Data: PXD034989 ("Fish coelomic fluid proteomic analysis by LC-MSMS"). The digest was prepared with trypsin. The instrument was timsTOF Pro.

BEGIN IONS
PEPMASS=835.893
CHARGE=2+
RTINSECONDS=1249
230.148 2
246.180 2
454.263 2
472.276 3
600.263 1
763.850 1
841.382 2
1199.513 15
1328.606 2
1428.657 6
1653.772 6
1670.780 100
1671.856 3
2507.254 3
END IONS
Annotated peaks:
246.18	y2 +VK
841.38	y7
1199.51	y10 +PC(cam)T
600.26	y10²⁺
1428.66	y12 +TK
472.28	b4
454.26	b4-H2O
1670.78	precursor
Peptide matches:
  LETKPC(cam)TGTC(cam)YNVK - high, 90%
Modifications: carbamidomethylation on C6 and carbamidomethylation on C10; Theoretical neutral mass: 1669.7804 Da; Share of listed intensity explained: 89%; Precursor neutral mass: 1669.771 Da; Residues whose order the peaks leave open: L1-E2, T3-K4, P5-T7, G8-N12, V13-K14